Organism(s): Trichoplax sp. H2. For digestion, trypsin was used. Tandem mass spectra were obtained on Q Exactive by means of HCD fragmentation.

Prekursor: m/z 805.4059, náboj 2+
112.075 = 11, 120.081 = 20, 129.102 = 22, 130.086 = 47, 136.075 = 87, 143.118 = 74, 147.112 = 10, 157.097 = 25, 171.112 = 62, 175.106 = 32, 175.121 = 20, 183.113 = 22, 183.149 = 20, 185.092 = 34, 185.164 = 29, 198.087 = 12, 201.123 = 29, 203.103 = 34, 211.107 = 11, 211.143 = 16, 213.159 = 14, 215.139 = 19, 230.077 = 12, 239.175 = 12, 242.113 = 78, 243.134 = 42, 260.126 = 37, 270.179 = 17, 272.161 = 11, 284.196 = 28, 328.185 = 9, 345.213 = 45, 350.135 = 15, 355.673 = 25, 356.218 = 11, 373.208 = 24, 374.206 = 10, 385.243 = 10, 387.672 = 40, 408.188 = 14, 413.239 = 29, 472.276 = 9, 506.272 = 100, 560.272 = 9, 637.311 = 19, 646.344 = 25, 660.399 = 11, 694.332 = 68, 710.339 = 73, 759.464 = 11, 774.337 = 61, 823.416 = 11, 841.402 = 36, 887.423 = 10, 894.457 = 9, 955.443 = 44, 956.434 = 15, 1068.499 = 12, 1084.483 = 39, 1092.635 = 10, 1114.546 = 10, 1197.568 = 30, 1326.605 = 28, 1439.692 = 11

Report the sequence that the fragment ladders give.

The precursor is at m/z 805.4059, its charge is 2+, and its neutral mass is 1608.797 Da.

Reading the y ions from the C-terminus, with water plus a proton (19.018) as the start:
y1 175.121: +156.103 = R
y(n) 506.272: +331.151 = residues left unassigned
y(n) 637.311: +131.039 = M
y(n) 694.332: +57.021 = G
y(n) 841.402: +147.070 = F
y(n) 955.443: +114.041 = N
y(n) 1084.483: +129.040 = E
y(n) 1197.568: +113.085 = L/I
y(n) 1326.605: +129.037 = E
y(n) 1439.692: +113.087 = L/I
Taking the last y ion from MH+ leaves 170.11 = maybe A + V, or G + L/I; order not shown

b ions, from the N-terminus, starting at a proton (1.007):
b2 171.112: +170.105 = maybe A + V, or G + L/I; order not shown
b3 284.196: +113.084 = L/I
b4 413.239: +129.043 = E

From these steps alone: (170.105 Da)LELENFGM(331.151 Da)R. Leu and Ile weigh the same, so both are written L.

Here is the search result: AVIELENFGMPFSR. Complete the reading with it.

Gap 170.105 -> AV (170.106)
Gap 331.151 -> PFS (331.153)
The whole peptide comes to 1608.797 Da, against 1608.797 measured.

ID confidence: 0.99
Ion assignments: 175.121 = y1 | 506.272 = y4 | 637.311 = y5 | 694.332 = y6 | 841.402 = y7 | 955.443 = y8 | 1084.483 = y9 | 1197.568 = y10 | 1326.605 = y11 | 1439.692 = y12 | 171.112 = b2 | 284.196 = b3 | 413.239 = b4 | 143.118 = a2 | 385.243 = a4 | 356.218 = IEL internal | 120.081 = immonium F
Probable co-eluting peptide: TTGIVLDSGDGVSHTVPIYEGYALPHAM[+15.9949]M[+15.9949]R/4 at m/z 805.64, with 203.103 = b2 | 373.208 = b4 | 472.276 = b5 | 774.337 = y6 | 887.423 = y7